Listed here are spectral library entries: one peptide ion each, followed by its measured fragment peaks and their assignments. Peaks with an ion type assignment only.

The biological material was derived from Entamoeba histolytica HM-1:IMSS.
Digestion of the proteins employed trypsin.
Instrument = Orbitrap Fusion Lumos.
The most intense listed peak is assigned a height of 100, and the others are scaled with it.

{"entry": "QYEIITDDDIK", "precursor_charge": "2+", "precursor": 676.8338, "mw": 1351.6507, "mz_array": [147.113, 260.197, 264.134, 274.118, 275.103, 292.129, 403.161, 404.144, 421.172, 447.136, 490.251, 516.246, 605.277, 629.332, 667.827, 706.324, 819.408, 932.492, 1061.534, 1075.457], "intensity_array": [48, 54, 47, 26, 36, 21, 28, 41, 29, 33, 22, 16, 17, 14, 35, 86, 100, 40, 43, 38], "assignment": ["y1", "y2", "a2", "b2-H2O", "b2-NH3", "b2", "b3-H2O", "b3-NH3", "b3", "TDDD internal", "y4", "b4-H2O", "y5", "b5-H2O", "precursor-H2O(2+)", "y6", "y7", "y8", "y9", "b9-H2O"]}
Reliability: 99%

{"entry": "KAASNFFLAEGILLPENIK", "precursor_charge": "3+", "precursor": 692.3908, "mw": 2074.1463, "mz_array": [341.146, 374.240, 454.229, 600.335, 619.321, 713.419, 766.387, 826.501, 879.472, 950.510, 996.613, 1136.573, 1249.665], "intensity_array": [21, 10, 14, 100, 16, 43, 20, 35, 21, 17, 9, 38, 10], "assignment": ["PEN internal", "y3", "LPEN internal", "y5", "b6", "y6", "b7", "y7", "b8", "b9", "y9", "b11", "b12"]}
Reliability: 99%

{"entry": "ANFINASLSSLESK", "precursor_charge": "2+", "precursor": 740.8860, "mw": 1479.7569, "mz_array": [169.061, 186.087, 234.145, 333.156, 563.309, 650.336, 763.419, 850.452, 921.488, 1035.531, 1148.616], "intensity_array": [17, 100, 17, 56, 11, 21, 13, 30, 25, 64, 22], "assignment": ["b2-NH3", "b2", "y2", "b3", "y5", "y6", "y7", "y8", "y9", "y10", "y11"]}
Reliability: 99%

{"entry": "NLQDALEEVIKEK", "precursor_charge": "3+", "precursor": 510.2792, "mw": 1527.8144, "mz_array": [159.077, 187.071, 200.139, 228.134, 242.187, 243.134, 244.093, 258.145, 259.092, 276.155, 315.130, 358.162, 404.250, 428.744, 494.290, 517.334, 529.808, 587.322, 616.403, 642.345, 642.841, 651.352, 745.444, 856.475, 874.486, 987.571, 1058.607, 1173.635], "intensity_array": [6, 8, 100, 16, 7, 9, 11, 13, 6, 16, 12, 7, 24, 10, 6, 24, 7, 10, 18, 19, 34, 8, 28, 10, 43, 17, 12, 6], "assignment": ["DA-CO internal", "DA internal", "a2", "b2", "IK internal", "LE internal", "QD internal", "y2-H2O", "EE internal", "y2", "QDA internal", "EEV internal", "y3", "y7-H2O(2+)", "y8(2+)", "y4", "y9(2+)", "y10(2+)", "y5", "y11-H2O(2+)", "y11-NH3(2+)", "y11(2+)", "y6", "y7-H2O", "y7", "y8", "y9", "y10"]}
Reliability: 99%

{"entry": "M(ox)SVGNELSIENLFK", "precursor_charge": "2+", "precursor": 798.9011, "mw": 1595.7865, "mz_array": [207.080, 235.075, 294.181, 334.143, 521.309, 650.351, 850.465, 963.550, 1263.656], "intensity_array": [33, 83, 32, 58, 29, 37, 64, 50, 100], "assignment": ["a2", "b2", "y2", "b3", "y4", "y5", "y7", "y8", "y11"]}
Reliability: 99%